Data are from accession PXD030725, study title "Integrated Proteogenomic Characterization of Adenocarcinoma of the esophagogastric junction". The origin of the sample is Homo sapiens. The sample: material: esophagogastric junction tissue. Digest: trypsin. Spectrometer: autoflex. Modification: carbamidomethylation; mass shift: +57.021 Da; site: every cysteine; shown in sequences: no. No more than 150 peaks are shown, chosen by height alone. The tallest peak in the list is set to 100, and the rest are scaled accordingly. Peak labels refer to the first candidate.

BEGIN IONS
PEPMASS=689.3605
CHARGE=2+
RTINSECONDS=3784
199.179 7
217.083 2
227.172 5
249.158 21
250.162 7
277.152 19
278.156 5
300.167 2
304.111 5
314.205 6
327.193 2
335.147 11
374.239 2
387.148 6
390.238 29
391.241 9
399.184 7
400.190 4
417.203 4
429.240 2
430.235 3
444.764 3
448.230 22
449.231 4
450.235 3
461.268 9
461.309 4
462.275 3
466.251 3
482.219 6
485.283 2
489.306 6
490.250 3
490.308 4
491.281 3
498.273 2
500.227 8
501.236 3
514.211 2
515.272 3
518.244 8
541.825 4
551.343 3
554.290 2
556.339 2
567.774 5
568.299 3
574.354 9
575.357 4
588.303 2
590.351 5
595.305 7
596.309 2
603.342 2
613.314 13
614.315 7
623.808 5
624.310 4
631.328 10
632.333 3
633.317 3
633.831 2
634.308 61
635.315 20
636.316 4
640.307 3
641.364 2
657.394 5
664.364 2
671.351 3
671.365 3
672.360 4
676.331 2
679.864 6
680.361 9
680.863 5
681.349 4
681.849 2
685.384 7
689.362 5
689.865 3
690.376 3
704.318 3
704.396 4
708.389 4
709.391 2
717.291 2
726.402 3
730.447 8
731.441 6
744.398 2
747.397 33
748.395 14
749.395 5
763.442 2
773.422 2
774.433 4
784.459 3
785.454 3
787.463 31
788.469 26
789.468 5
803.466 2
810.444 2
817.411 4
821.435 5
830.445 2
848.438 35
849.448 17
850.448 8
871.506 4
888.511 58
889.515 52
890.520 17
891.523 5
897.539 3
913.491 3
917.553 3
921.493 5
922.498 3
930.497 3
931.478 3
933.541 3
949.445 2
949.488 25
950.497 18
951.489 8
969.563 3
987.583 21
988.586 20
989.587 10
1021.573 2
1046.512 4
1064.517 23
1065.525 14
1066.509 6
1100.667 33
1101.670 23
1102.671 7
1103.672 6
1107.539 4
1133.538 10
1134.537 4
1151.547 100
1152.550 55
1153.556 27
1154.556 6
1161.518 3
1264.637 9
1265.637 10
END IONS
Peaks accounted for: y2 +CR (335.147), y3 +L (448.230), y4 +W (634.308), y5 +L (747.397), y6 +T (848.438), y7 +T (949.488), y8 +D (1064.517), y9 +S (1151.547), y10 +L (1264.637), b2 +IL (227.172), b3 +S (314.205), b4 +D (429.240), b6 +TT (631.328), b7 +L (744.398), b8 +W (930.497), y6-H2O (830.445), y7-H2O (931.478), y7-H2O++ (466.251), y8-H2O (1046.512), y9-H2O (1133.538), y9-NH3++ (567.774), y10-H2O++ (623.808), b6-H2O (613.314), b7-H2O (726.402), a2 (199.179), precursor-H2O++ (680.361), precursor++ (689.362), int(LW) (300.167), int(SDT) (304.111), y3 iso1 (449.231), b6-H2O iso1 (614.315), y10-H2O++ iso1 (624.310), b6 iso1 (632.333), y4 iso1 (635.315), y4 iso2 (636.316), precursor-H2O++ iso1 (680.863), precursor++ iso1 (689.865), y5 iso1 (748.395), y5 iso2 (749.395), y6 iso1 (849.448), y6 iso2 (850.448), y7 iso1 (950.497), y8 iso1 (1065.525), y9-H2O iso1 (1134.537), y9 iso1 (1152.550), y9 iso2 (1153.556), y9 iso3 (1154.556), y10 iso1 (1265.637)
Best candidate: ILSDTTLWLCR
Reliability: 99%
PTMs: only the fixed ones; Elemental formula: C61H100N16O18S; Error: -4.2 ppm; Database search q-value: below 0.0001; Neutral mass: 1376.706 Da
Apparently also in the isolation window: YILVTGGVISGIGK (2+, m/z 688.91): b2 (277.152), y4 (374.239), b3 (390.238), y5 (461.268), b4 (489.306), y6 (574.354), b5 (590.351), b7 (704.396), y8 (730.447), y9 (787.463), b8 (803.466), y10 (888.511), y11 (987.583), y12 (1100.667)